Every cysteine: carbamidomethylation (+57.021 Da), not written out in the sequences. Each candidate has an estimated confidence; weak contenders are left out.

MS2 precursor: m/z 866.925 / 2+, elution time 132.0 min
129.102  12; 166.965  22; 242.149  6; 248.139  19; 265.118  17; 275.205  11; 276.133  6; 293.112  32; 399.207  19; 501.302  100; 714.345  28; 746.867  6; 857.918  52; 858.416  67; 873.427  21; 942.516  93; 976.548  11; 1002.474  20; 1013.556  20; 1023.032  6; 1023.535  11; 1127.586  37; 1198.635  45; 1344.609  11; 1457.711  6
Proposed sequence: QFLDNLEGEADPEKK
Confidence: 0.90
Alternative assignments: none
Modified residues: none
Matched intensity: 52%
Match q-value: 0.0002
Protein: GMP synthase [glutamine-hydrolyzing] (guaA, Q88P21)
Species: Pseudomonas putida
Order not shown by the fragments: Q1-F2, D4-L6, G8-D11, P12-E13
Labelled peaks:
275.205: y2
501.302: y4
873.427: y8
1002.474: y9
1344.609: y12
1457.711: y13
276.133: b2
129.102: y1-H2O
714.345: b6-NH3
248.139: a2
857.918: precursor-H2O 2+
858.416: precursor-NH3 2+
Another precursor seems to contribute: EYLQANAPYALVSHR, 2+, precursor 866.44. Ions: b2 293.112, y3 399.207, y8 942.516, y9 1013.556, y10 1127.586, y11 1198.635

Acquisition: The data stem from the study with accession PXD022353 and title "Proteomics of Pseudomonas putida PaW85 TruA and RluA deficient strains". Sample species: Pseudomonas putida KT2440. Sample conditions: strain: PaW85 (KT2440 isogenic); material: whole cells; genotype: wild type; medium: M9 glucose + casamino acids; time: mid-log phase. The enzyme used for digestion was trypsin. Data were collected on LTQ Orbitrap XL.